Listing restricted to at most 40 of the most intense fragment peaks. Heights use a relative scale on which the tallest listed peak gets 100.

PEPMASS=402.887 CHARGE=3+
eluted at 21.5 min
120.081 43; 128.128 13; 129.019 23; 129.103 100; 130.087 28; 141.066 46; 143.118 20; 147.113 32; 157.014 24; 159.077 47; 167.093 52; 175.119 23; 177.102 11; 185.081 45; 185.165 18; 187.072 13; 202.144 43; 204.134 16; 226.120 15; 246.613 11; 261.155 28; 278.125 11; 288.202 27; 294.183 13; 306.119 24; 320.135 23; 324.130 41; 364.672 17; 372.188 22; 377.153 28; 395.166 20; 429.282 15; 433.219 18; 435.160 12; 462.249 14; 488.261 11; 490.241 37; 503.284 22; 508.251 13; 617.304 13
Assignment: [+57.0215]-EAHLPVIENK
Confidence: tentative
Lower-ranked matches: EAH[+57.0215]LPVIENK, doubtful; E[+57.0215]AHLPVIENK, doubtful
The doubt is over which residue is modified.
Precursor neutral mass: 1205.639 Da
Fragment ions for the first candidate:
| m/z | ion |
|---|---|
| 129.103 | y(1)-H2O |
| 130.087 | y(1)-NH3 |
| 147.113 | y(1) |
| 159.077 | a(1) |
| 187.072 | b(1) |
| 261.155 | y(2) |
| 372.188 | y(3)-H2O |
| 377.153 | b(3)-H2O |
| 395.166 | b(3) |
| 490.241 | b(4)-H2O |
| 503.284 | y(4) |
| 508.251 | b(4) |

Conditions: Digestion protease: trypsin. The spectra come from Q Exactive HF, and fragmentation was by HCD.